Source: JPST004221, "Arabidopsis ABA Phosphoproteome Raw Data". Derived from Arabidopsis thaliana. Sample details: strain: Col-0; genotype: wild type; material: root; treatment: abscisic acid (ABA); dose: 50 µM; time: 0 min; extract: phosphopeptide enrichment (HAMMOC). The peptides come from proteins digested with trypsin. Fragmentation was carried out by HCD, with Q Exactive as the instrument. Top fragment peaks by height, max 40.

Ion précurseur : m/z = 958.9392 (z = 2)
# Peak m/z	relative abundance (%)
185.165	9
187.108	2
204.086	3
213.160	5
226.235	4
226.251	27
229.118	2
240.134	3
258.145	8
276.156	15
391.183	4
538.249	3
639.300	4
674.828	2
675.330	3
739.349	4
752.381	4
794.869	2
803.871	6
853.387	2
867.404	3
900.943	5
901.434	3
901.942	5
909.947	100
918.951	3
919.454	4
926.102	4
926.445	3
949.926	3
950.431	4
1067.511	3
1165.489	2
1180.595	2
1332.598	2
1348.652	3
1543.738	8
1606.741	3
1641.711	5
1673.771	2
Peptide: LVEEAS[Phospho]ANRDLTFDEK
Certainty: 0.99
Not ruled out: none
Formula: C78H126N21O33P; Theoretical neutral mass: 1915.8565 Da; Bond coverage: 7 of 15; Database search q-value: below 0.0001; Precursor neutral mass: 1915.864 Da; Order taken from the database: L1-V2, E3-R9, E15-K16
Annotation: 909.947 [precursor-H3PO4++], 276.156 [y2], 185.165 [a2], 1543.738 [b14-H3PO4], 258.145 [y2-H2O], 803.871 [y14-H3PO4++], 213.160 [b2], 1641.711 [b14], 950.431 [precursor-NH3++], 639.300 [y5], 391.183 [y3], 752.381 [y6], 739.349 [y13-H3PO4++], 1606.741 [y14-H3PO4], 1348.652 [y12-H3PO4], 538.249 [y4], 675.330 [y12-H3PO4++ isotope], 1067.511 [b10-H3PO4], 867.404 [y7], 949.926 [precursor-H2O++], 1165.489 [b10], 1180.595 [b11-H3PO4], 674.828 [y12-H3PO4++], 229.118 [int. VE]